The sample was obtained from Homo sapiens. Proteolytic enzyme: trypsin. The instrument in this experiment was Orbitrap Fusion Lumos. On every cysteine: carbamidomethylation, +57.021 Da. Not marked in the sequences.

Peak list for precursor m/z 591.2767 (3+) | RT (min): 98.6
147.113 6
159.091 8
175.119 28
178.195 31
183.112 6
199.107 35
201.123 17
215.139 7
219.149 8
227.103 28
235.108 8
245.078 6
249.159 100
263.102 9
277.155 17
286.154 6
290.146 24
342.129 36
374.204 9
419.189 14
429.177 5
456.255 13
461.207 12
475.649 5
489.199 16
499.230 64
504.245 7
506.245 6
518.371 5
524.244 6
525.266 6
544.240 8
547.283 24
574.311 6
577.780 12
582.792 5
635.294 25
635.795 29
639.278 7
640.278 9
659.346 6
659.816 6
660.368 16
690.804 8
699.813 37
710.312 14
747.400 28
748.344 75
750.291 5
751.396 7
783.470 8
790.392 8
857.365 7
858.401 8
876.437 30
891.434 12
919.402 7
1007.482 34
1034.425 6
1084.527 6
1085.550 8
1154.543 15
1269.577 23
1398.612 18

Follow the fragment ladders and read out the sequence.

Converting the precursor at m/z 591.2767 (3+) to neutral mass gives 1770.808 Da.

In the y series, reading runs from the C-terminus and begins at water plus a proton (19.018):
y1 175.119: +156.101 = R
y2 290.146: +115.027 = D
y3 419.189: +129.043 = E
y4 547.283: +128.094 = K
y5 660.368: +113.085 = L/I
y6 747.400: +87.032 = S
y7 876.437: +129.037 = E
y8 1007.482: +131.045 = M
y9 1154.543: +147.061 = F
y10 1269.577: +115.034 = D
y11 1398.612: +129.035 = E
Gap between the last y ion and the whole peptide (MH+): 373.20 = an unresolved gap

In the b series, reading runs from the N-terminus and begins at a proton (1.007):
b2 277.155: +276.148 = possibly L/I + Y (order not shown)
b3 374.204: +97.049 = P

These steps get as far as <276.148>PEDFMESLKEDR, leaving the gaps open. Any L could be I.

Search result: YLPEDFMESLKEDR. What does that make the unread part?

YL accounts for the 276.148 gap (calc. 276.147).
Total: 1770.813 Da calculated, 1770.808 Da from the precursor.

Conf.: 99%
Annotated peaks:
ion	m/z
y1	175.119
int SL-H2O	183.112
int PE-CO	199.107
int SL	201.123
int PE	227.103
int DF-CO	235.108
int ED	245.078
a2	249.159
int DF	263.102
b2	277.155
y2	290.146
int PED	342.129
b3	374.204
y3	419.189
int MESL	461.207
int PEDF	489.199
y12³⁺	499.230
y8²⁺	504.245
y4	547.283
y9²⁺	577.780
y10²⁺	635.294
y10²⁺ 13C	635.795
y5	660.368
y11-H2O²⁺	690.804
y11²⁺	699.813
y6	747.400
y12²⁺	748.344
y7	876.437
y8	1007.482
y9	1154.543
y10	1269.577
y11	1398.612